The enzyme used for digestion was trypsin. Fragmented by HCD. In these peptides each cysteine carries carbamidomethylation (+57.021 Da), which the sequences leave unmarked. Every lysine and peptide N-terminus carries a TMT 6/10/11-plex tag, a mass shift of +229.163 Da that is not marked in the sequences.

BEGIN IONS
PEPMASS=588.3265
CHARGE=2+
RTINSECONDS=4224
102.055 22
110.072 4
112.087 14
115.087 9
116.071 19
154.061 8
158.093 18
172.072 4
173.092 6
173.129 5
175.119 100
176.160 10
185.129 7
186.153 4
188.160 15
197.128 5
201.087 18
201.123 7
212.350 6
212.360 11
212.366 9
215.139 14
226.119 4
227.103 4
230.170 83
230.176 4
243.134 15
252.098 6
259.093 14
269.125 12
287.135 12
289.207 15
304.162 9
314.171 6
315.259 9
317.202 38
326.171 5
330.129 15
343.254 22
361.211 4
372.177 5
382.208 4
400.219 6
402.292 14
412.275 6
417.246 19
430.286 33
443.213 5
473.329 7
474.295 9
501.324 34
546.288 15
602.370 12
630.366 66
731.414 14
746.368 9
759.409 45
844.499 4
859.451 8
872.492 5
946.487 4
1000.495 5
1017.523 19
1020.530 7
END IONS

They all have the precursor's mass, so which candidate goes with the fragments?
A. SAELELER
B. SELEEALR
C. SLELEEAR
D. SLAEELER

D, which is SLAEELER. Per candidate, the matched b and y ions number 9 for A, 3 for B, 5 for C and 12 for D.

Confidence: 99%
Peak assignments: 175.119 y1; 304.162 y2; 417.246 y3; 546.288 y4; 746.368 y6; 859.451 y7; 317.202 b1; 430.286 b2; 501.324 b3; 630.366 b4; 759.409 b5; 872.492 b6; 158.093 y1-17; 287.135 y2-17; 400.219 y3-17; 412.275 b2-18; 289.207 a1; 402.292 a2; 473.329 a3; 602.370 a4; 731.414 a5; 844.499 a6; 173.092 int(AE-28); 185.129 int(LA); 201.087 int(AE); 215.139 int(EL-28); 243.134 int(EL); 259.093 int(EE); 314.171 int(LAE); 330.129 int(AEE); 372.177 int(EEL); 443.213 int(LAEE); 102.055 immonium E; 112.087 immonium R-17; 230.170 intact tag